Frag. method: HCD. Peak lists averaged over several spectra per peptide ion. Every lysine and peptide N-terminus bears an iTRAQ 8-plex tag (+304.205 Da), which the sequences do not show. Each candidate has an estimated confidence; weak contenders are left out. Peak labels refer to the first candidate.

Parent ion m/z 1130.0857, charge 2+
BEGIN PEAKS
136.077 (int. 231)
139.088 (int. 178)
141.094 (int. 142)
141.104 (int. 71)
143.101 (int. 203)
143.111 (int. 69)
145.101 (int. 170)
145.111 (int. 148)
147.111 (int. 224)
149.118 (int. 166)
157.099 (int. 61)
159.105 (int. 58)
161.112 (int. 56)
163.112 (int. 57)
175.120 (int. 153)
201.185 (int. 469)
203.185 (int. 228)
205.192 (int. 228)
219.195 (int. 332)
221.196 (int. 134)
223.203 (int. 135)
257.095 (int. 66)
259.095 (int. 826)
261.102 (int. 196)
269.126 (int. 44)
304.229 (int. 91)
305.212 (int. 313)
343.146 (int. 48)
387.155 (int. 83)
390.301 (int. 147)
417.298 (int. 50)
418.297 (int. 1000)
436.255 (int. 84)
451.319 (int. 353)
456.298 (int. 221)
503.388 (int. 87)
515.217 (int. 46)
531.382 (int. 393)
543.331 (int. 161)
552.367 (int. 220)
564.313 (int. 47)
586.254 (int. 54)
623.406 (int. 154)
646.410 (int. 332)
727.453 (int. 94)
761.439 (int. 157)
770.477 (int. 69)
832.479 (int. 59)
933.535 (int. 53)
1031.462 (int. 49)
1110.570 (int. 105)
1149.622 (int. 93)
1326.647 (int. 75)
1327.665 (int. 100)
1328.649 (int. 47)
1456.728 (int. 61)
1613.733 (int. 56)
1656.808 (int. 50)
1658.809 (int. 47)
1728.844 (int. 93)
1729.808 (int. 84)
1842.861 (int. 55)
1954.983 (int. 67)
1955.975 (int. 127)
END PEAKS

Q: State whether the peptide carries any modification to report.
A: Yes, list deamidation on N3.

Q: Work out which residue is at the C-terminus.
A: K = lysine.

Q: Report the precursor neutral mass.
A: 2258.157 Da, from (m/z − 1.00728) × 2.

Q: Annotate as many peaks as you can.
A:
y1	451.319
y2	552.367
y3	623.406
y4	770.477
y5	933.535
y7	1149.622
b1	418.297
b2	531.382
b3	646.410
b4	761.439
b5	832.479
b7	1110.570
b9	1326.647
a1	390.301
a2	503.388
imm. Y	136.077
cleaved tag	305.212
b9 isotope	1327.665
b9 2nd isotope	1328.649

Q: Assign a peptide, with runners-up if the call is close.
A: LIN(deam)DAYDSEYFATK [almost certain, 99%]

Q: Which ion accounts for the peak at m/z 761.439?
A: m/z 761.439 is identified as b4, representing the first 4 residues (LIND), charge 1+.

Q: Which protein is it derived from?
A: Glycerol kinase (glpK, P0A6F3), residues 323 to 336.

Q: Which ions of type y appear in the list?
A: y1, y2, y3, y4, y5 and y7.